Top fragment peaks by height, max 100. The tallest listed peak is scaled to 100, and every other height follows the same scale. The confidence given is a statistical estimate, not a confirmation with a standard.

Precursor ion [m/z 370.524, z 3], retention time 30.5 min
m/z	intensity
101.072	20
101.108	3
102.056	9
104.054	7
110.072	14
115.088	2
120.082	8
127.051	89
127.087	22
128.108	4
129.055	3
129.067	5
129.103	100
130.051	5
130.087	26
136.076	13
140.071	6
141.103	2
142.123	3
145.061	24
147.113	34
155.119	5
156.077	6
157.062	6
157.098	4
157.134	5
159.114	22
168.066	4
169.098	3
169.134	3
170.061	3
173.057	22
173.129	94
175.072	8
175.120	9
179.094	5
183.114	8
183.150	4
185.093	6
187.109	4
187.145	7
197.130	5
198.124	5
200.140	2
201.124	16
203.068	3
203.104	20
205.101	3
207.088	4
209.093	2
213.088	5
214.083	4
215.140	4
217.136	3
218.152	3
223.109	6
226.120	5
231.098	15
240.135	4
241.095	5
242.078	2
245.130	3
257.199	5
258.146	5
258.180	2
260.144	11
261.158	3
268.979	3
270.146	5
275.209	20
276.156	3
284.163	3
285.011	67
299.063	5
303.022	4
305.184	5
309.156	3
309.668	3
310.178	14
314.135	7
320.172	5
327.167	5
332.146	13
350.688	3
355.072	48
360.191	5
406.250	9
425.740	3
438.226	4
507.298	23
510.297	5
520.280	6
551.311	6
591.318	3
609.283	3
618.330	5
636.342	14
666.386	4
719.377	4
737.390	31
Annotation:
147.11  y1 +K
275.21  y2 +K
406.25  y3 +M
507.30  y4 +T
636.34  y5 +E
737.39  y6 +T
425.74  y7^2 +L
284.16  y7^3
173.06  b2 +GD
129.10  y1-18
130.09  y1-17
257.20  y2-18
258.18  y2-17
618.33  y5-18
309.67  y5-18^2
719.38  y6-18
360.19  y6-18^2
242.08  b3-18
145.06  a2
314.14  int TET-18
332.15  int TET
101.11  imm(K)
102.06  imm(E)
104.05  imm(M)
Putative peptide: GDSLTETMKK
How sure: 99%
Modifications: none | Elemental formula: C45H80N12O18S | Explained intensity: 34% | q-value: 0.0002 | Protein match: Gcf1p (GCF1, Q59QB8) | Residues: 179-188 | Organism: Candida albicans | Neutral mass: 1108.550 Da

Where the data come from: Species sampled: Candida albicans. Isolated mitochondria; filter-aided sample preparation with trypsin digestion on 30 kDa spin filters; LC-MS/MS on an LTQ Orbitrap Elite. Sample details: material: isolated mitochondria; extract: FASP trypsin digest. Protease for the digest: trypsin. MS2 spectra: HCD, acquired on LTQ Orbitrap Elite.